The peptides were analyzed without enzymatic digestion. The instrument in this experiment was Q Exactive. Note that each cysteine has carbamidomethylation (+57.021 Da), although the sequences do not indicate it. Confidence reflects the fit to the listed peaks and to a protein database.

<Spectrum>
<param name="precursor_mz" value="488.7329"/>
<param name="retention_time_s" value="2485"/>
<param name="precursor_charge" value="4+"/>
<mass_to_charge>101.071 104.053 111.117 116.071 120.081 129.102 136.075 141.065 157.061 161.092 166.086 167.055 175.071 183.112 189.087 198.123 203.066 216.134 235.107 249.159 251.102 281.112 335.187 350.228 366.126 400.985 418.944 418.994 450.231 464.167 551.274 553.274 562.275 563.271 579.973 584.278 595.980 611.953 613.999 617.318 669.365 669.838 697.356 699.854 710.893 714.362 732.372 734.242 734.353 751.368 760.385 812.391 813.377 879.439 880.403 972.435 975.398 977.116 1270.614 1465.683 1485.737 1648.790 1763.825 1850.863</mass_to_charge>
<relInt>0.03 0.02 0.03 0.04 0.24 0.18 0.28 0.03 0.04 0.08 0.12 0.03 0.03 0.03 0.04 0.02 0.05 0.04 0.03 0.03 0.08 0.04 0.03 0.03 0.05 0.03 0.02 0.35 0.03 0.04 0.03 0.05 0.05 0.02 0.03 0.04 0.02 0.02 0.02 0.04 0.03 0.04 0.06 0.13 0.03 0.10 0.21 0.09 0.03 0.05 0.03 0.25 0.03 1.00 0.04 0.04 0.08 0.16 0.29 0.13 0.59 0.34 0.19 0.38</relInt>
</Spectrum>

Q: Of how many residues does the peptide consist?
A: Number of residues: 16.

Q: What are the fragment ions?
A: 166.086 [y1 +F] | 281.112 [y2 +D] | 879.439 [y7] | 1270.614 [y10 +YLD] | 699.854 [y11++ +K] | 1485.737 [y12 +S] | 1648.790 [y13 +Y] | 1763.825 [y14 +D] | 1850.863 [y15 +S] | 189.087 [b2 +TS] | 161.092 [a2] | 175.071 [int. SD-CO] | 198.123 [int. SK-H2O] | 203.066 [int. SD] | 216.134 [int. SK] | 251.102 [int. YS] | 366.126 [int. SDY] | 101.071 [Q immonium] | 120.081 [F immonium] | 136.075 [Y immonium]

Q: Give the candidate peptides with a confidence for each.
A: TSDYSKYLDSRRAQDF
Assignment confidence: 99%

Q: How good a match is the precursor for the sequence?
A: The mass error is -2.4 ppm, as the calculated m/z is 488.7341.